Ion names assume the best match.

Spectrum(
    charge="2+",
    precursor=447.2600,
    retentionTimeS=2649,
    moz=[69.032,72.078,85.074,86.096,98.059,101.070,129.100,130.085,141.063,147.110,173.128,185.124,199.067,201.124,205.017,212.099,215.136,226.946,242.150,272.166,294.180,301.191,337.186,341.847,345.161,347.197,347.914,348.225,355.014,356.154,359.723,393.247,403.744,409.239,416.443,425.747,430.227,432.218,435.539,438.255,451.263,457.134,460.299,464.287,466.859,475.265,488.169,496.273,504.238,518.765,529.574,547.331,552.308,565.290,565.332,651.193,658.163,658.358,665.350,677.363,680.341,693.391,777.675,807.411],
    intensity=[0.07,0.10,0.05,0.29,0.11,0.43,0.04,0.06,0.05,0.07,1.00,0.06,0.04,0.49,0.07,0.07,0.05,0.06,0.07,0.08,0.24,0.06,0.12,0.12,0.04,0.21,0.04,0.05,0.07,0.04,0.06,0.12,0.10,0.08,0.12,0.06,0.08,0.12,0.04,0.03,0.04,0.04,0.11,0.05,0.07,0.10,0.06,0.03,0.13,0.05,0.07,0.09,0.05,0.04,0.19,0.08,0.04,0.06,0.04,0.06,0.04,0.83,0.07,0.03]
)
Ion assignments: 147.110: y1; 294.180: y2; 393.247: y3; 464.287: y4; 565.332: y5; 693.391: y6; 347.197: y6 2+; 403.744: y7 2+; 201.124: b2; 430.227: b4; 130.085: y1-NH3; 547.331: y5-H2O; 173.128: a2; 301.191: a3; 438.255: precursor-H2O 2+; 242.150: int LQ; 72.078: V immonium; 86.096: L/I immonium; 101.070: Q immonium
Sequence: SLQTAVFK 0.99
Elemental formula: C41H68N10O12; Precursor mass error: +4.1 ppm; Share of listed intensity explained: 61%; Bonds covered: 7 of 7; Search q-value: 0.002; Organism: Haloferax mediterranei; Observed mass: 892.505 Da; Termini: one end was not made by the enzyme; Stretches of unproven order: none

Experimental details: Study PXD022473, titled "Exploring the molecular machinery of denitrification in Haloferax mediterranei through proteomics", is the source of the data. Source species: Haloferax mediterranei ATCC 33500. The sample: strain: R-4 (ATCC 33500); material: membrane fraction (detergent micelles); genotype: wild type; treatment: anaerobic with 50 mM nitrate (denitrifying); time: 6 days anaerobic incubation; medium: 20% salt water with 0.5% yeast extract; extract: Triton X-100 solubilised membrane proteins; method: reversed-phase peptide LC, positive ESI QTOF, Auto MS/MS. Digested with trypsin. Precursors were fragmented using CID.